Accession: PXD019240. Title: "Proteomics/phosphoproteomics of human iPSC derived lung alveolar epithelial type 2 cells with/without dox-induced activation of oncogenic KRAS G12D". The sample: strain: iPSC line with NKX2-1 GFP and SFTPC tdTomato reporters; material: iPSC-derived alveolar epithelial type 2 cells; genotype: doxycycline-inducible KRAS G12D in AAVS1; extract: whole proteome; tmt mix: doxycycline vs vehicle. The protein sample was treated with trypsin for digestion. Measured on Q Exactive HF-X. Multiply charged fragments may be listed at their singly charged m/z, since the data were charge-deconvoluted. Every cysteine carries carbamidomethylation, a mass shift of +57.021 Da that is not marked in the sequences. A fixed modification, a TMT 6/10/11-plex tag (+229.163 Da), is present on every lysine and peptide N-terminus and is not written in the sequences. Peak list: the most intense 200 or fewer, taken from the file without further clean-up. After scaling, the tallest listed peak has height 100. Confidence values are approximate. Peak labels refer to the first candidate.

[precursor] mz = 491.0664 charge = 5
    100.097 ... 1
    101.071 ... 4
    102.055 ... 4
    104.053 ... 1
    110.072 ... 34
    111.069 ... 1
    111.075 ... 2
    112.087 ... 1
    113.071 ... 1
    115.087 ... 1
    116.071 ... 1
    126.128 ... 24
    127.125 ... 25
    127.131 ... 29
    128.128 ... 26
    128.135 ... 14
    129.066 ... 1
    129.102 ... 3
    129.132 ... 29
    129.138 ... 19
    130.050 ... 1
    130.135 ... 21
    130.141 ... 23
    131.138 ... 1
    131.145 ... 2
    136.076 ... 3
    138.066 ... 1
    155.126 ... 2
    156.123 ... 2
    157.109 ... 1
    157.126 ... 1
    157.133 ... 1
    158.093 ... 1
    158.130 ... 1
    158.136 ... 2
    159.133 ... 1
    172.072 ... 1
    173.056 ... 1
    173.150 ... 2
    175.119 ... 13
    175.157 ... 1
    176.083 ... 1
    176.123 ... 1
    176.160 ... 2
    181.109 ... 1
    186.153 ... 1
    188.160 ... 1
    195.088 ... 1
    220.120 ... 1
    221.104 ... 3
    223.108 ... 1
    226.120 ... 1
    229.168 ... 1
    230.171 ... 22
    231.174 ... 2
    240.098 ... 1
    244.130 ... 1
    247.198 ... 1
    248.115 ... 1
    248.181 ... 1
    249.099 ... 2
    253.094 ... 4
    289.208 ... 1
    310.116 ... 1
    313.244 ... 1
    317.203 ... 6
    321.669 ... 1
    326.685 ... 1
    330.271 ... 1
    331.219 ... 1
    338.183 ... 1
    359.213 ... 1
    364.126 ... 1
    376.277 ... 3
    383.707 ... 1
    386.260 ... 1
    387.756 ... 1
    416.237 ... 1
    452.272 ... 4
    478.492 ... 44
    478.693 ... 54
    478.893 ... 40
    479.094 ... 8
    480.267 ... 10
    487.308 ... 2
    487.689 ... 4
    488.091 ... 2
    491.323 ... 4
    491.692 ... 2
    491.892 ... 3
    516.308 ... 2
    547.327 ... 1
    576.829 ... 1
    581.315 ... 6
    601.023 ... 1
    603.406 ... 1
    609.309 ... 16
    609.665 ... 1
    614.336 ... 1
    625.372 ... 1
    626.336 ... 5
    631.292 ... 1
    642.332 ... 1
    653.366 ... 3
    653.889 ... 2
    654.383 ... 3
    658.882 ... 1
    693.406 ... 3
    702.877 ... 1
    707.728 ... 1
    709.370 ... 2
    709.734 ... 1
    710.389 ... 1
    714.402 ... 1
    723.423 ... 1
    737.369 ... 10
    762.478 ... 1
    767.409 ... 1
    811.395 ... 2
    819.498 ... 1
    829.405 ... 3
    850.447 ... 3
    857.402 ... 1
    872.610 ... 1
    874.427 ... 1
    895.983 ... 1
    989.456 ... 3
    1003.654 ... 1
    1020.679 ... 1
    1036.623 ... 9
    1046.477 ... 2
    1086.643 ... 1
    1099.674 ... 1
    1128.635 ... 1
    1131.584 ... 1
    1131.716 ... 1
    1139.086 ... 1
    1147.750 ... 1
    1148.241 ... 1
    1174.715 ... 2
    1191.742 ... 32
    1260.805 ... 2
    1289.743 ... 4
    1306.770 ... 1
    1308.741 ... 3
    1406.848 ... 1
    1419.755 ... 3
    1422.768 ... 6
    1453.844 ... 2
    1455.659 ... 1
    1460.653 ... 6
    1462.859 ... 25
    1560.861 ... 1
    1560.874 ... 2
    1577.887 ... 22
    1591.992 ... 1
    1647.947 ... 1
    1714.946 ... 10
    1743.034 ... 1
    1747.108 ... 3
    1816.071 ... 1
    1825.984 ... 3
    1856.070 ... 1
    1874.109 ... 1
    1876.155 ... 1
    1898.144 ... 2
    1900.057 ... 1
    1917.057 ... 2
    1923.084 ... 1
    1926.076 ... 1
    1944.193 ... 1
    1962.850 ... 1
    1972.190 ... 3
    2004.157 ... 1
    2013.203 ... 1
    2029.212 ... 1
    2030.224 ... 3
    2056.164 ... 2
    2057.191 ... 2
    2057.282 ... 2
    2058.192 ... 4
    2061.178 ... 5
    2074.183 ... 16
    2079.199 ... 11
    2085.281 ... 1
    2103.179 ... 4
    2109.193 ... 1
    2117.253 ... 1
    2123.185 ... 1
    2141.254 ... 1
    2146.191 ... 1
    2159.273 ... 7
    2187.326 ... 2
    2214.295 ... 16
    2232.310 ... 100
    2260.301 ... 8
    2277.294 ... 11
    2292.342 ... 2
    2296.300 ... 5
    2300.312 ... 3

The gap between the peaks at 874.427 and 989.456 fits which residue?
A difference of 115.029 is observed; it matches asparagine (N) with deamidation, residue mass 115.027.

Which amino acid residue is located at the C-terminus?
Arginine [R].

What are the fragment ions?
175.119 (y1), 1020.679 (y4), 1191.742 (y6), 1306.770 (y7), 653.889 (y7^2), 1462.859 (y9), 1577.887 (y10), 1714.946 (y11), 317.203 (b1), 480.267 (b2), 609.309 (b3), 737.369 (b4), 874.427 (b5), 989.456 (b6), 1046.477 (b7), 157.109 (y1-18), 158.093 (y1-17), 872.610 (y3-17), 1003.654 (y4-17), 1174.715 (y6-17), 1289.743 (y7-17), 723.423 (y9-17^2), 1560.861 (y10-17), 1825.984 (y12-17), 857.402 (b5-17), 289.208 (a1), 452.272 (a2), 581.315 (a3), 709.370 (a4), 310.116 (internal HN[Deamidated]G), 101.071 (imm Q), 102.055 (imm E), 104.053 (imm M), 110.072 (imm H), 112.087 (imm R-17), 136.076 (imm Y), 230.171 (whole tag), 126.128 (reporter ion), 127.125 (reporter ion), 127.131 (reporter ion), 128.128 (reporter ion), 128.135 (reporter ion), 129.132 (reporter ion), 129.138 (reporter ion), 130.135 (reporter ion), 130.141 (reporter ion), 131.138 (reporter ion), 131.145 (reporter ion), 111.075 (imm H M+1), 176.123 (y1 M+1), 231.174 (whole tag M+1)

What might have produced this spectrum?
SYEQHN[Deamidated]GVDGNMKKR (confidence 0.99)

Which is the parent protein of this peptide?
Metastasis-associated protein MTA1 (MTA1, Q13330), residues 584 to 598.